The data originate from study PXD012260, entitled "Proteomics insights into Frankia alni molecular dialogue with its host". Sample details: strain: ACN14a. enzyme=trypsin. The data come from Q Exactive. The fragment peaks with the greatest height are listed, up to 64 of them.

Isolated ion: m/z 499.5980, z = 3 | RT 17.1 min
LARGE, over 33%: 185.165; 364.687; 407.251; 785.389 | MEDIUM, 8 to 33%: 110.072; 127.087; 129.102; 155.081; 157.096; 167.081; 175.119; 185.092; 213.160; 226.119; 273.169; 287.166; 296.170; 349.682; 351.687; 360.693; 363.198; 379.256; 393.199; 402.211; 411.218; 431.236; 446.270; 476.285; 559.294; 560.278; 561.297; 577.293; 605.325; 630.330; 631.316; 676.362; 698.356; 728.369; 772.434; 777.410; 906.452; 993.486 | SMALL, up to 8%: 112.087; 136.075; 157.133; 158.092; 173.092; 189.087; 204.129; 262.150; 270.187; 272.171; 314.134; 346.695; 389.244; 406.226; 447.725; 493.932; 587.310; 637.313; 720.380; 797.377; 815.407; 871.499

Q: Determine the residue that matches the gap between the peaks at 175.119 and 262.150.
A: The distance between the peaks is 87.031, which fits the residue mass of serine (S), 87.032.

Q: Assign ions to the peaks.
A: immonium H at 110.072; immonium R-NH3 at 112.087; b2-NH3^2+ at 127.087; int(TA-H2O) at 155.081; int(PS-CO) at 157.096; y1-NH3 at 158.092; int(PS-H2O) at 167.081; int(TA) at 173.092; y1 at 175.119; int(PS) at 185.092; int(TS) at 189.087; b3^2+ at 204.129; y2 at 262.150; b5-H2O^2+ at 287.166; b5^2+ at 296.170; int(PSE) at 314.134; b6-H2O^2+ at 351.687; b6^2+ at 360.693; y3 at 363.198; a3 at 379.256; b3-H2O at 389.244; b7-H2O^2+ at 402.211; b3 at 407.251; b7^2+ at 411.218; y4 at 476.285; y5-H2O at 587.310; y5 at 605.325; y6 at 676.362; b6 at 720.380; y7 at 777.410; y8 at 906.452; y9 at 993.486

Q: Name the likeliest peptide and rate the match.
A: RLHPSETAELTSR
Confidence in the match: 99%

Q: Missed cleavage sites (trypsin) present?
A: Yes; the enzyme missed 1, after R1.

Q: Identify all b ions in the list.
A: b3, b5, b6 and b7.